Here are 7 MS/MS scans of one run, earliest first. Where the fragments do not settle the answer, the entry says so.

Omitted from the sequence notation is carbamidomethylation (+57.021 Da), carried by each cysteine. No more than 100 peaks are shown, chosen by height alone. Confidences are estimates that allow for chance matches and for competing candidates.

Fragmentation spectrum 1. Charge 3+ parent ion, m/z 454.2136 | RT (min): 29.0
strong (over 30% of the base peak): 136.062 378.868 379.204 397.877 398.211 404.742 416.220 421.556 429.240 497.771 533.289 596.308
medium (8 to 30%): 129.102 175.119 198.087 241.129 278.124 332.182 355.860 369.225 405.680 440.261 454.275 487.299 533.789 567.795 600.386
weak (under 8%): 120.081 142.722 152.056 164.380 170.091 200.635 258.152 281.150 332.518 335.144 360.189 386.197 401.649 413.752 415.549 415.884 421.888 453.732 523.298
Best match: AGS[Phospho]AHVWRPGSR
P(correct): 0.99
Calculated monoisotopic mass: 1359.6197 Da | From protein: Protein spire homolog 2 (SPIRE2, Q8WWL2) | Residues: 474-485
Identified fragments: {"175.119": "y1+", "198.087": "b3-H3PO4+", "355.860": "y9+++", "398.211": "y4-H2O+", "416.220": "y4+", "421.556": "precursor-H3PO4+++", "421.888": "precursor-H3PO4+++ isotope", "429.240": "y7++", "497.771": "y8++", "533.289": "y9++", "533.789": "y9++ isotope", "567.795": "y10-H3PO4++", "596.308": "y11-H3PO4++"}

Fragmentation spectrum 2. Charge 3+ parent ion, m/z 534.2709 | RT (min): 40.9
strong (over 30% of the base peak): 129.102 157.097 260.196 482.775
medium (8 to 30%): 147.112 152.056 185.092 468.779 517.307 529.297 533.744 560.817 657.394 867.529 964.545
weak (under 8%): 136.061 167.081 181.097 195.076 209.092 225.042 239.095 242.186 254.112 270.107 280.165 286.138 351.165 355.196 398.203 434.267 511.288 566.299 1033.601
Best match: GVEPSPS[Phospho]PIKPGDIK
P(correct): 0.99
Calculated monoisotopic mass: 1599.7909 Da | From protein: Ubiquitin recognition factor in ER-associated degradation protein 1 (UFD1, Q92890) | Residues: 241-255
Identified fragments: {"129.102": "a2+", "147.112": "y1+", "157.097": "b2+", "167.081": "int(PS-H2O)", "185.092": "int(PS)", "242.186": "y2-H2O+", "260.196": "y2+", "270.107": "int(PGD)", "286.138": "b3+", "398.203": "int(KPGD)", "434.267": "y8++", "468.779": "y9-H3PO4++", "511.288": "y5-H2O+", "517.307": "y10-H3PO4++", "529.297": "y5+", "560.817": "y11-H3PO4++", "566.299": "y10++", "657.394": "y6+", "867.529": "y8+", "1033.601": "y10-H3PO4+"}

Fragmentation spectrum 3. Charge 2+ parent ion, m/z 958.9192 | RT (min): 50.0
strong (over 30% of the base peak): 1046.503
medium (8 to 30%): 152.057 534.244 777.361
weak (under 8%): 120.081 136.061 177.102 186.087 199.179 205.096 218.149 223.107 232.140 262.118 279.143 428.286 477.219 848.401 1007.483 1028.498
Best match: GFGQSNS[Phospho]LPTAGSVGGGMGR
P(correct): 0.50
Other candidates: GFGQS[Phospho]NSLPTAGSVGGGMGR (0.40)
These differ only in where the modification sits.
From protein: Protein Smaug homolog 1 (SAMD4A, Q9UPU9) | Residues: 574-593
Identified fragments (first sequence): {"120.081": "immonium F", "177.102": "a2+", "186.087": "int(GQ)", "205.096": "b2+", "232.140": "y2+", "262.118": "b3+", "477.219": "y5+", "534.244": "y6+", "777.361": "y9+", "848.401": "y10+", "1028.498": "y12-H2O+", "1046.503": "y12+"}

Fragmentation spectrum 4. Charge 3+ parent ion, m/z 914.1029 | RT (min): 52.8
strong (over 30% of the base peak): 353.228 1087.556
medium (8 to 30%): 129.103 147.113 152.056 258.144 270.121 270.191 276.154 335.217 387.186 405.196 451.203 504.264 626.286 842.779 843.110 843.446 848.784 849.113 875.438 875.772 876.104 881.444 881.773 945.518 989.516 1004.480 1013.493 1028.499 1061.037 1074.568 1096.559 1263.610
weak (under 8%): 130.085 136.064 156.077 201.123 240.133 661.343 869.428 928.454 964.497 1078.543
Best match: RIT[Phospho]PLSLQTQGS[Phospho]SHETLNIVEEK
P(correct): 0.40
Other candidates: RIT[Phospho]PLSLQTQGSS[Phospho]HETLNIVEEK (0.35); RIT[Phospho]PLSLQT[Phospho]QGSSHETLNIVEEK (0.15)
These differ only in where the modification sits.
From protein: Band 4.1-like protein 2 (EPB41L2, O43491) | Residues: 671-693
Identified fragments (first sequence): {"129.103": "y1-H2O+", "130.085": "y1-NH3+", "147.113": "y1+", "201.123": "int(LS)", "258.144": "y2-H2O+", "270.191": "b2+", "276.154": "y2+", "353.228": "b3-H3PO4+", "387.186": "y3-H2O+", "405.196": "y3+", "451.203": "b3+", "504.264": "y4+", "661.343": "b5+", "881.444": "precursor-H3PO4+++", "881.773": "precursor-H3PO4+++ isotope", "945.518": "y8+", "989.516": "b8+", "1013.493": "b18-H3PO4++", "1074.568": "y9+", "1096.559": "y20-H3PO4++"}

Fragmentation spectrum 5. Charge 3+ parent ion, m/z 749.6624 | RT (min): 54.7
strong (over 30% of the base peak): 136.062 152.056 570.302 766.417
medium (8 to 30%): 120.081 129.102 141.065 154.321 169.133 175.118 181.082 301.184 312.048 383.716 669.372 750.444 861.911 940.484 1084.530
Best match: GTEAS[Phospho]PPQNNSGSSSPVFTFR
P(correct): 0.60
Other candidates: GT[Phospho]EASPPQNNSGSSSPVFTFR (0.15); GTEASPPQNNS[Phospho]GSSSPVFTFR (0.10)
These differ only in where the modification sits.
From protein: Calmodulin-regulated spectrin-associated protein 3 (CAMSAP3, Q9P1Y5) | Residues: 337-357
Identified fragments (first sequence): {"120.081": "immonium F", "141.065": "b2-H2O+", "175.118": "y1+", "383.716": "y6++", "570.302": "y4+", "669.372": "y5+", "766.417": "y6+", "940.484": "y8+", "1084.530": "y10+"}

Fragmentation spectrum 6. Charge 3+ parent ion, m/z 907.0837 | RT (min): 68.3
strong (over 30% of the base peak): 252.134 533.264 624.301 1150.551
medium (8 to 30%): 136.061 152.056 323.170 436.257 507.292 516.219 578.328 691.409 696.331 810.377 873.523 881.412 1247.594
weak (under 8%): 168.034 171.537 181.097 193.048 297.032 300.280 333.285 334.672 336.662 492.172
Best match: T[Phospho]PAALAALSLTGS[Phospho]GTPPTAANYPSSSR
P(correct): 0.30
Other candidates: T[Phospho]PAALAALS[Phospho]LTGSGTPPTAANYPSSSR (0.25); T[Phospho]PAALAALSLT[Phospho]GSGTPPTAANYPSSSR (0.20); T[Phospho]PAALAALSLTGSGT[Phospho]PPTAANYPSSSR (0.20)
These differ only in where the modification sits.
From protein: Serine/arginine repetitive matrix protein 2 (SRRM2, Q9UQ35) | Residues: 2302-2328
Identified fragments (first sequence): {"181.097": "b2-H3PO4+", "252.134": "b3-H3PO4+", "323.170": "b4-H3PO4+", "436.257": "b5-H3PO4+", "507.292": "b6-H3PO4+", "516.219": "b5-H2O+", "533.264": "y5+", "578.328": "b7-H3PO4+", "624.301": "y12++", "691.409": "b8-H3PO4+", "696.331": "y6+", "810.377": "y7+", "881.412": "y8+", "1150.551": "y11+", "1247.594": "y12+"}

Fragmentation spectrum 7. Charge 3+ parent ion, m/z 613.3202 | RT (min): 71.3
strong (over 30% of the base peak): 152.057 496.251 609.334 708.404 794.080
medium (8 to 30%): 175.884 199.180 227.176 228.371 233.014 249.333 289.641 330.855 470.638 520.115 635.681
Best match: LLLDTS[Phospho]PPGGVVLSSFR
P(correct): 0.80
Other candidates: LLLDT[Phospho]SPPGGVVLSSFR (0.10)
These differ only in where the modification sits.
From protein: Ral guanine nucleotide dissociation stimulator-like 2 (RGL2, O15211) | Residues: 8-24
Identified fragments (first sequence): {"199.180": "a2+", "227.176": "b2+", "496.251": "y4+", "609.334": "y5+", "708.404": "y6+"}

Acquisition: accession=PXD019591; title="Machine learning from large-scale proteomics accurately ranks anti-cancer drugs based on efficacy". The sample originates from Homo sapiens. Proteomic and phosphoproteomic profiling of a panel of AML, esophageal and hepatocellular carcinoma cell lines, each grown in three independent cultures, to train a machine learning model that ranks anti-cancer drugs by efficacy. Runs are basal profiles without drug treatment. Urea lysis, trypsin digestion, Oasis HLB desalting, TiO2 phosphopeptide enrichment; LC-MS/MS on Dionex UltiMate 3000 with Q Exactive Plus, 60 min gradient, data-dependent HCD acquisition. Recorded for this sample: material: cancer cell line. Proteolysis was carried out with trypsin. Instrument | Q Exactive Plus.